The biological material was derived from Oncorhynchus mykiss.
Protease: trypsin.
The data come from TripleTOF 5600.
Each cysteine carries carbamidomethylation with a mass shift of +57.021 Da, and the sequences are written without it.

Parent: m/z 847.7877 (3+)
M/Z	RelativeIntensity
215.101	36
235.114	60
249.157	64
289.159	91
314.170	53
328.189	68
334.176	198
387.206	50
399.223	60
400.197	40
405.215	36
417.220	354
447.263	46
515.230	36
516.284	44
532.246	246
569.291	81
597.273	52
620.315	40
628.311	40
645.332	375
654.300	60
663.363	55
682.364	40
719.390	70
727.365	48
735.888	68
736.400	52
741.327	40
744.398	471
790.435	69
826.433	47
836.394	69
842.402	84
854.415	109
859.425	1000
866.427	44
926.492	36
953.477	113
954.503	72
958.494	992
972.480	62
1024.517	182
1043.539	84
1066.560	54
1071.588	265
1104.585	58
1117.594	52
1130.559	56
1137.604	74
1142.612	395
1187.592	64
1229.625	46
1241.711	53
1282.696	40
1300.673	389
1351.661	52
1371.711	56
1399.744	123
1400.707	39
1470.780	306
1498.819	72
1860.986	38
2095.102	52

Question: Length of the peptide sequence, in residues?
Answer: Residues: 24.

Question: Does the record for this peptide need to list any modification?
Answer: No, nothing to report.

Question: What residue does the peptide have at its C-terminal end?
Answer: Arginine, R.

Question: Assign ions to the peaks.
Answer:
289.16: y2 +NR
417.22: y3 +Q
532.25: y4 +D
645.33: y5 +I
744.40: y6 +V
859.43: y7 +D
958.49: y8 +V
1071.59: y9 +I
1142.61: y10 +A
1498.82: y14
1860.99: y18
2095.10: y20 +SF
1104.59: y21++ +I
334.18: b3 +VAY
447.26: b4 +I
972.48: b9
1043.54: b10 +A
1187.59: b12 +GS
1300.67: b13 +L
1399.74: b14 +V
1470.78: b15 +A
735.89: b15++
400.20: y3-NH3
515.23: y4-NH3
628.31: y5-NH3
314.17: y5-H2O++
727.37: y6-NH3
842.40: y7-NH3
516.28: b5-H2O
215.10: int VD
328.19: int IVD
399.22: int AIVD
405.22: int ISFG

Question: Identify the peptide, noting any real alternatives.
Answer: VAYISFGPHAGSLVAIVDVIDQNR, 0.98

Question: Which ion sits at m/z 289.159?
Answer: Identity of m/z 289.159: y2 - the last 2 residues (NR), charge 1+.

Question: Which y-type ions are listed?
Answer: y2, y3, y4, y5, y6, y7, y8, y9, y10, y14, y18, y20 and y21.